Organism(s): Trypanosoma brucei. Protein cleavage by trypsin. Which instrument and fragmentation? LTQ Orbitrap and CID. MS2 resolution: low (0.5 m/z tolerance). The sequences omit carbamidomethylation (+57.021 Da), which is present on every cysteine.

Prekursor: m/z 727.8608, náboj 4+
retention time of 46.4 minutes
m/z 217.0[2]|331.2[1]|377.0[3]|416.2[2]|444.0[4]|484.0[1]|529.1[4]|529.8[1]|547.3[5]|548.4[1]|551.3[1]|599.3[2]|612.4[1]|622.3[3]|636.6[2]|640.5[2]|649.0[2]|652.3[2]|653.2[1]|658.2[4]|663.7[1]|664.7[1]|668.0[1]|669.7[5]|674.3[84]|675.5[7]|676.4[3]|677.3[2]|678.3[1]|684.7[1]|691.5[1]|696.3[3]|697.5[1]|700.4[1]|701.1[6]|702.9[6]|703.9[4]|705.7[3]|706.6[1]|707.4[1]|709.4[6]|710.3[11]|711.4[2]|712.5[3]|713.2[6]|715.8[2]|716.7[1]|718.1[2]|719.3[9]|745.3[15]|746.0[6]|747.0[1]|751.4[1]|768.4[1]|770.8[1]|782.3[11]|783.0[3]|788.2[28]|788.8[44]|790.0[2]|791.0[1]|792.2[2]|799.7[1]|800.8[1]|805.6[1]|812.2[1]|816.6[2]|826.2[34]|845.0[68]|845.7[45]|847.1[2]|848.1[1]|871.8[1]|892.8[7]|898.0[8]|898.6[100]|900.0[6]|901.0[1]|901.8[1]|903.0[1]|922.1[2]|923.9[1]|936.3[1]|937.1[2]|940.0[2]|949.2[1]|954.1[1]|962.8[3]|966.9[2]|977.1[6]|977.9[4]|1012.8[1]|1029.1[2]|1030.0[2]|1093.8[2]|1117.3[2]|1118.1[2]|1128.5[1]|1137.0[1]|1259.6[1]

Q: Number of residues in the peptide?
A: Length: 27 residues.

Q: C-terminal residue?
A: Residue: arginine (R).

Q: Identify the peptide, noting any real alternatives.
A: TDCGLEPLVEGAKGEQMTAGLDGYIKR
Confidence: 98%

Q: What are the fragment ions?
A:
* 845.0 = y(24)+++
* 826.2 = y(23)+++
* 788.2 = y(22)+++
* 745.3 = y(21)+++ or a(7)+
* 782.3 = y(22)-H2O+++
* 898.0 = y(17)++
* 529.1 = b(5)-H2O+
* 658.2 = b(6)-H2O+
* 377.0 = b(3)+
* 962.8 = y(18)++